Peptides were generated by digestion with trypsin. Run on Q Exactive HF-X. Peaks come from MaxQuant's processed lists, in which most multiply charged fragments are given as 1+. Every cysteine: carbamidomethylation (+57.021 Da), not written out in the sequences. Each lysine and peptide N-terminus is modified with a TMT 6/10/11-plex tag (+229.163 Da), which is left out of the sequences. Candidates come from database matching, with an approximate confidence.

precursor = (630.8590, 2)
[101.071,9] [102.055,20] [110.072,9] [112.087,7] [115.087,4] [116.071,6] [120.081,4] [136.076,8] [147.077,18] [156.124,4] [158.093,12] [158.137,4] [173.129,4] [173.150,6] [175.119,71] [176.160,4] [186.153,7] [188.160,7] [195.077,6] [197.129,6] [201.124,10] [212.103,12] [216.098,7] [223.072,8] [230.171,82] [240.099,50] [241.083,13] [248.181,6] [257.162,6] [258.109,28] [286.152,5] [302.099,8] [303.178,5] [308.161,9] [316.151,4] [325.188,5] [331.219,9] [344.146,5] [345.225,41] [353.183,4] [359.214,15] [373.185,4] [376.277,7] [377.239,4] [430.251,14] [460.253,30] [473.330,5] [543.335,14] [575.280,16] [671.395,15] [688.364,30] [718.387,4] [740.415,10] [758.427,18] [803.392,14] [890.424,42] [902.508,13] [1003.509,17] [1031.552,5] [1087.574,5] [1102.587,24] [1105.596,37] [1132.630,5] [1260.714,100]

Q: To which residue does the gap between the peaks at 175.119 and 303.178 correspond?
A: The spacing comes out at 128.059. That corresponds to glutamine (Q), residue mass 128.059.

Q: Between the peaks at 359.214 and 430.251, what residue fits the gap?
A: Observed difference: 71.037. Matching residue: alanine (A). Residue mass: 71.037.

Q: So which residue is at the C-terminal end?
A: Arginine [R].

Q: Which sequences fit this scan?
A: EALQSLSQR - 99%

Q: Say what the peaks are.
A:
101.071 → immonium Q
102.055 → immonium E
112.087 → immonium R-NH3
158.093 → y1-NH3
175.119 → y1
230.171 → intact tag
286.152 → y2-NH3
303.178 → y2
331.219 → a1
359.214 → b1
373.185 → y3-NH3
430.251 → b2
543.335 → b3
671.395 → b4
718.387 → y6
740.415 → b5-H2O
758.427 → b5
902.508 → y8
1260.714 → prec